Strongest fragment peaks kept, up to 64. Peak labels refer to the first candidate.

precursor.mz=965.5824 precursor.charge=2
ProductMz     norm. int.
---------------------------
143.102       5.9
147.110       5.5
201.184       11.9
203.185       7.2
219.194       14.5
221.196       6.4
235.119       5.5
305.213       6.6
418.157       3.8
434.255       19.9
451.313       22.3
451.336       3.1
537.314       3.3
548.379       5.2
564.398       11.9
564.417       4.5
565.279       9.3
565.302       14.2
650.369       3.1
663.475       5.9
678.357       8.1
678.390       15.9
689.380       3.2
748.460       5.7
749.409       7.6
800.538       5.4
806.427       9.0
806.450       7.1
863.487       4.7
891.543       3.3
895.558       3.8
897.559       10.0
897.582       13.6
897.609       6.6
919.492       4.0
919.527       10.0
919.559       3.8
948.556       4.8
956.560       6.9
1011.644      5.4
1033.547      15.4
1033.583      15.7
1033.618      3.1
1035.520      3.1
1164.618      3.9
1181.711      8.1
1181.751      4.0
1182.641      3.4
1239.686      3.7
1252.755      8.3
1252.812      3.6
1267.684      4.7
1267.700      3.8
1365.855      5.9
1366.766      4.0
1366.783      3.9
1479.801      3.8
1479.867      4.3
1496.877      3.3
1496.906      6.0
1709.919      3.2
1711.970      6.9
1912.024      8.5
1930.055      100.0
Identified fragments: y1 at 451.31; y2 at 564.40; y3 at 663.48; y4 at 800.54; y5 at 897.58; y6 at 1011.64; y8 at 1181.71; y9 at 1252.76; y10 at 1365.86; y11 at 1496.91; b1 at 434.26; b2 at 565.30; b3 at 678.39; b4 at 749.41; b5 at 806.43; b6 at 919.53; b7 at 1033.58; b9 at 1267.68; b10 at 1366.77; b11 at 1479.80; y11-NH3 at 1479.87; a9 at 1239.69; prec-H2O^2+ at 956.56; intact tag at 305.21
Proposed peptide: (itraq8)-EMIAGLNPHVIK(itraq8)
Reliability: 0.99
Modified residues: an iTRAQ 8-plex tag on the N-terminus and an iTRAQ 8-plex tag on K12
Chemical formula: C73[13C]14H148N22[15N]2O22S
Calculated mass: 1929.1331 Da
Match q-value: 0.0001
Measured neutral mass: 1929.150 Da
Residues whose order the peaks leave open: none

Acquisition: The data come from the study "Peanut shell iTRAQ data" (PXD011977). Source organism: Arachis hypogaea. Sample conditions: run type: fraction series; material: shell; extract: high-pH reversed-phase peptide fraction; itraq channels: mixed treatment conditions. Protease for the digest: trypsin. Run on TripleTOF 5600.